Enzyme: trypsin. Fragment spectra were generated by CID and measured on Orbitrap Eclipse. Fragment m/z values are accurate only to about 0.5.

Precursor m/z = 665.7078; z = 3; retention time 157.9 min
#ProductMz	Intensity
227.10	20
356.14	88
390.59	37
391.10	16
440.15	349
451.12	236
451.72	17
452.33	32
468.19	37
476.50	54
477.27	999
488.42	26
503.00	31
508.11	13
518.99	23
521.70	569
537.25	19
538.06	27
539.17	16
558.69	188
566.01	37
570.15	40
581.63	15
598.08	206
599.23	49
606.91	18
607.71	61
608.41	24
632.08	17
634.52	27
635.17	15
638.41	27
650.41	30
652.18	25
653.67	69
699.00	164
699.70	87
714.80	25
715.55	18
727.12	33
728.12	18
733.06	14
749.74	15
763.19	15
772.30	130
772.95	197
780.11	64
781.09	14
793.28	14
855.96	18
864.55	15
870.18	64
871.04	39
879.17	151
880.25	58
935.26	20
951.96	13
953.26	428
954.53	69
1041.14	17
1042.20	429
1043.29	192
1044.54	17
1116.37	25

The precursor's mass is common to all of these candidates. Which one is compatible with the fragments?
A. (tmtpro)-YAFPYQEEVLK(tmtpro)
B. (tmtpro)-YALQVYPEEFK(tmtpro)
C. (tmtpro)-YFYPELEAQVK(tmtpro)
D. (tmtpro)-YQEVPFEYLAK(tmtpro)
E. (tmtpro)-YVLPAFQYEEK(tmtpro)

Candidate B.

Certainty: 99%
Interpreted peaks:
ion	m/z
b5++ or a1+	440.15
y1+	451.12
y5++	477.27
b6++	521.70
y6++	558.69
b7++	570.15
y2+	598.08
y2+ isotope	599.23
b8++	634.52
b3+	652.18
b9++	699.00
y3+	727.12
y3+ isotope	728.12
b10++	772.95
b4+	780.11
b4+ isotope	781.09
b5+	879.17
b5+ isotope	880.25
y5-H2O+	935.26
y5+	953.26
b6+	1042.20
b6+ isotope	1043.29
y6+	1116.37